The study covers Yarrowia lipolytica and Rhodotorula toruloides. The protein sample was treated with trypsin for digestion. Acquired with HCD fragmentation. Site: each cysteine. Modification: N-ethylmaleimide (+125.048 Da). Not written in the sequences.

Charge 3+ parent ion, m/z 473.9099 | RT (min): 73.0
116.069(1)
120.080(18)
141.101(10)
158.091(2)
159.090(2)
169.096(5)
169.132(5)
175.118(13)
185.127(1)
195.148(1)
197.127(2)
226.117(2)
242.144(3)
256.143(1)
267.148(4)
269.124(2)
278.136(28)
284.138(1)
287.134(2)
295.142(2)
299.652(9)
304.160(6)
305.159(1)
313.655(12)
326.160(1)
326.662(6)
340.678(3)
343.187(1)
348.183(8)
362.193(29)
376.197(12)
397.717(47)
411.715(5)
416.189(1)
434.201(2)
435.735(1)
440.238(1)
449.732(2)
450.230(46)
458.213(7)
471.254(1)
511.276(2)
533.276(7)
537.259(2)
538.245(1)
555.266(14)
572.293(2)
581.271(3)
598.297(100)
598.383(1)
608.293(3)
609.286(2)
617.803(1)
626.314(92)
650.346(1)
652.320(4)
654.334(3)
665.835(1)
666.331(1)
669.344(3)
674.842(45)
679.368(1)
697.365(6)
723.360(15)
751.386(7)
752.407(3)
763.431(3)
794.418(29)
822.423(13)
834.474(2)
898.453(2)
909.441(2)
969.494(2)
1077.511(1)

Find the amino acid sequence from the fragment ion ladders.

Precursor m/z = 473.9099, charge = 3+, neutral mass = 1418.708 Da.

From a start of water plus a proton (19.018), the y ions read from the C-terminal end:
y1 175.118: +156.100 = R
y2 304.160: +129.042 = E
y4 598.297: +294.137 = tentatively F + F
y5 697.365: +99.068 = V
y6 794.418: +97.053 = P
y7 909.441: +115.023 = D
Beyond the last y ion, up to the whole peptide (MH+): 510.27 = an unresolved gap

Here is the b series, read from the N-terminus and starting from a proton (1.007):
b2 169.096: +168.089 = maybe A + P; order not shown
b4 511.276: +342.180 = maybe R + W; order not shown
b6 723.360: +212.084 = maybe D + P; order not shown
b7 822.423: +99.063 = V
b8 969.494: +147.071 = F
From the final b ion to the whole peptide (MH+ minus water): 432.21 = an unresolved gap

Given the precursor mass, the b ion at 969.494 and the y ion at 304.160 break bonds that are 147.07 apart: F

Putting the steps together: (168.089 Da)(342.180 Da)DPVFFER. This is not a full sequence.

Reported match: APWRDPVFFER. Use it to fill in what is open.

168.089 Da is AP, whose residues add up to 168.090.
342.180 Da is WR, whose residues add up to 342.180.
Total: 1418.710 Da calculated, 1418.708 Da from the precursor.

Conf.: 99%
Annotation: y4 at 598.297; y6^2 at 397.717; y10^3 at 450.230; y10^2 at 674.842; y6 at 794.418; imm(F) at 120.080; b6 at 723.360; int(PWRD) at 555.266; y1 at 175.118; b7 at 822.423; b5^2 at 313.655; a2 at 141.101; y4^2 at 299.652; int(WRD) at 458.213; int(PWRDPV) at 751.386; y8^2 at 533.276; y5 at 697.365; y2 at 304.160; b2 at 169.096; int(PV-CO) at 169.132; b7^2 at 411.715; int(PWRDP) at 652.320; int(FF-CO) at 267.148; y4-NH3 at 581.271; b5-H2O at 608.293; y5-NH3^2 at 340.678; y2-NH3 at 287.134; y7 at 909.441; int(FF) at 295.142; imm(W) at 159.090; int(PV) at 197.127; y3-NH3 at 434.201; y3^2 at 226.117; y1-NH3 at 158.091; b8 at 969.494; b4 at 511.276; y9-NH3^2 at 617.803; y10-NH3^2 at 666.331; b4^2 at 256.143; int(PWR) at 440.238; int(PW) at 284.138; y10-H2O^2 at 665.835; int(WR) at 343.187